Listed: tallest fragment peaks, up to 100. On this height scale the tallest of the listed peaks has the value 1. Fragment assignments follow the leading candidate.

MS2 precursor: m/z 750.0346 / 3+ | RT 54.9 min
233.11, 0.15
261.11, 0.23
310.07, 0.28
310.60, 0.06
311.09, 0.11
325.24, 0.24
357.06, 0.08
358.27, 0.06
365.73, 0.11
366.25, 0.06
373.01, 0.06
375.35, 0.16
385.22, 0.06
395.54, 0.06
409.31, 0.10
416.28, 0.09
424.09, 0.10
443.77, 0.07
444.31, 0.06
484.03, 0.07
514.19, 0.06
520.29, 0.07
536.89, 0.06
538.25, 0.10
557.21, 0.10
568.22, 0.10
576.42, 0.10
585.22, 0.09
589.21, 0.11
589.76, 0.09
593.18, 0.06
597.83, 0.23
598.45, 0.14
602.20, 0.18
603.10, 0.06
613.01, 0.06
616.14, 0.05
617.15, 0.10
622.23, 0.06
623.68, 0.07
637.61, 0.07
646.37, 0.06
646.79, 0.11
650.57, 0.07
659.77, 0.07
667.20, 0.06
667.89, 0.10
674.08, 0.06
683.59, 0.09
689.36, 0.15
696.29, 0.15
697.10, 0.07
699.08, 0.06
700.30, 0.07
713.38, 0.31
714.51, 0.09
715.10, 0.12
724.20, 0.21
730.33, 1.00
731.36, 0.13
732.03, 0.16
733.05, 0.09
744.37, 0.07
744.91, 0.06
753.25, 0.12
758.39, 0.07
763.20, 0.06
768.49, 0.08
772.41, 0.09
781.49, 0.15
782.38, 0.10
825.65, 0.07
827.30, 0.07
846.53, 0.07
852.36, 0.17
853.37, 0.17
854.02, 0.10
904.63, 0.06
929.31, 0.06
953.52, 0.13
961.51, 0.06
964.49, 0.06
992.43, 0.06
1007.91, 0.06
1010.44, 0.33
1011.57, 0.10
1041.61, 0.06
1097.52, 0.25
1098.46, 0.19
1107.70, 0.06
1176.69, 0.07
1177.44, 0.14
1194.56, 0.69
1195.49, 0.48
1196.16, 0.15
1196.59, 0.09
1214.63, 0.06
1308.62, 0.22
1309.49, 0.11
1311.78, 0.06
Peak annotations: y2+ (310.07), y3+ (409.31), y4+ (538.25), y6+ (781.49), y7+ (852.36), y8+ (953.52), y9+ (1010.44), y10+ (1097.52), y11+ (1194.56), y11++ (597.83), y12+ (1308.62), b2+ (261.11), b5+ (602.20), b6+ (730.33), b7+ (827.30), b10++ (576.42), y4-H2O+ (520.29), y9-H2O+ (992.43), b5-NH3+ (585.22), b6-NH3+ (713.38), a2+ (233.11), b5+ 13C (603.10), b6-NH3+ 13C (714.51), b6+ 13C (731.36), y9+ 13C (1011.57), y10+ 13C (1098.46), y11+ 13C (1195.49), y12+ 13C (1309.49)
ID: M[Oxidation]LNLNQPLNPSGTANEEVYK
Probability correct: 99%
Not ruled out: none
Modified residues: oxidation on M1
Theoretical neutral mass: 2247.0841 Da
Precursor error: -1.0 ppm
Explained intensity: 49%
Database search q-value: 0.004
Neutral mass: 2247.082 Da

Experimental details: Sample organism: Arabidopsis thaliana. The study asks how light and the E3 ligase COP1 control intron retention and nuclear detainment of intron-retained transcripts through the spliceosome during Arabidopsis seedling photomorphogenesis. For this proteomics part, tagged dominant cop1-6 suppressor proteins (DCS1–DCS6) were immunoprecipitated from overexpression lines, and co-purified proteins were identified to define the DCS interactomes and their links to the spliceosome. Experimental condition: genotype: DCS5 overexpression (YFP tag); treatment: immunoprecipitation bait DCS5 (YFP tag). Peptides were produced with trypsin as the protease. Instrument: Orbitrap Fusion; fragmentation: HCD. Expect fragment mass errors of up to 0.5 m/z.